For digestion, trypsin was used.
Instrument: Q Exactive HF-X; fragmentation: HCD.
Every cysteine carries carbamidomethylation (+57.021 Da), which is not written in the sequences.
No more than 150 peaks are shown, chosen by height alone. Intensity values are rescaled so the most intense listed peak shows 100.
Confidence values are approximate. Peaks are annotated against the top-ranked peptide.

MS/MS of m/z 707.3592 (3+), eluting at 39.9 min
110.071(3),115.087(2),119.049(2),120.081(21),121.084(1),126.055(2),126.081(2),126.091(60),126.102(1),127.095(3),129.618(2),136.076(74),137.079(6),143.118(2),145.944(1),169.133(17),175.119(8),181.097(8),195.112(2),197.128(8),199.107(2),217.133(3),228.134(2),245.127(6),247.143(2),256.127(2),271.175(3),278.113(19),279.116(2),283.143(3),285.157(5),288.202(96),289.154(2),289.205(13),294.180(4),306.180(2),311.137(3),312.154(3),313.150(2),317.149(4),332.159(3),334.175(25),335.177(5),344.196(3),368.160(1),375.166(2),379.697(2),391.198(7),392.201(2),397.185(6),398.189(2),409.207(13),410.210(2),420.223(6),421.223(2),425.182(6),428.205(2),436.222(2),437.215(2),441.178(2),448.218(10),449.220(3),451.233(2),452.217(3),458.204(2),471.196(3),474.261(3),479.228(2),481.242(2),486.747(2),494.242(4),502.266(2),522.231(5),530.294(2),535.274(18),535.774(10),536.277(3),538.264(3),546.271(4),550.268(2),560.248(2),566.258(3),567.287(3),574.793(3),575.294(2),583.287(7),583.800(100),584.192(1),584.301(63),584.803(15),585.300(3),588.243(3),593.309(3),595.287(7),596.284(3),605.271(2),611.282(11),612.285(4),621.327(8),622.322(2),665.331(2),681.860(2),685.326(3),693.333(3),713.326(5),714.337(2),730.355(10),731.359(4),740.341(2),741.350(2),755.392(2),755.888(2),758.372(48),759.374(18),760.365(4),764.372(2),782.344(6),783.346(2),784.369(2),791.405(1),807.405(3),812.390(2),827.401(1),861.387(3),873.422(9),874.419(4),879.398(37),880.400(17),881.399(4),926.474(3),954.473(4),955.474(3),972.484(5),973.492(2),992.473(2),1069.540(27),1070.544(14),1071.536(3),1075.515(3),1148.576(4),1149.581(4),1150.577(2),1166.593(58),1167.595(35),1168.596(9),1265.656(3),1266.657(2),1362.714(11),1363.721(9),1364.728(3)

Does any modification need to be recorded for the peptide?
Yes. On the peptide: acetylation on K2.

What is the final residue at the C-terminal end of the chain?
Arginine, R.

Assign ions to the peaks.
y1 +R 175.119, y2 +L 288.202, y4 +AD 474.261, y5 +F 621.327, y6++ +H 379.697, y7 +D 873.422, y7++ 437.215, y8 +V 972.484, y8++ 486.747, y9 +P 1069.540, y9++ 535.274, y10 +P 1166.593, y10++ 583.800, y11 +V 1265.656, y12 +P 1362.714, y12++ 681.860, y13++ +F 755.392, b2 +YK[+42.0106] 334.175, b3 +G 391.198, b4 +G 448.218, b5 +Y 611.282, b7++ +FP 428.205, b8 +V 954.473, b10 +PP 1148.576, b10++ 574.793, y2-NH3 271.175, b2-NH3 317.149, b6-H2O 740.341, a2 306.180, a4 420.223, a5 583.287, a8 926.474, internal PV-CO 169.133, internal PP 195.112, internal PV 197.128, internal FP-CO 217.133, internal K[+42.0106]G 228.134, internal FP 245.127, internal GGY 278.113, internal YF-CO 283.143, internal K[+42.0106]GG 285.157, internal PVP 294.180, internal YF 311.137, internal PVD 312.154, internal FPV 344.196, internal GYF 368.160, internal PPVD 409.207, internal GGYF 425.182, internal DHFA 471.196, internal PVDHF 596.284, internal PPVDHF 693.333, H immonium 110.071, F immonium 120.081, K(ac)-NH3 immonium 126.091, Y immonium 136.076, K(ac) immonium 143.118, F immonium isotope 121.084, K(ac)-NH3 immonium isotope 127.095, Y immonium isotope 137.079, internal GGY isotope 279.116, y2 isotope 289.205, b2 isotope 335.177, b3 isotope 392.201, internal PPVD isotope 410.210, a4 isotope 421.223, b4 isotope 449.220, y9++ isotope 535.774, y9++ 2nd isotope 536.277, b10++ isotope 575.294, y10++ isotope 584.301, y10++ 2nd isotope 584.803, y10++ 3rd isotope 585.300, b5 isotope 612.285, y13++ isotope 755.888, y7 isotope 874.419, b8 isotope 955.474, y8 isotope 973.492, y9 isotope 1070.544, b10 isotope 1149.581, b10 2nd isotope 1150.577, y10 isotope 1167.595, y10 2nd isotope 1168.596, y11 isotope 1266.657, y12 isotope 1363.721, y12 2nd isotope 1364.728

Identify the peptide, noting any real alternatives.
YK[+42.0106]GGYFPVPPVDHFADLR
Chance of being right: 98%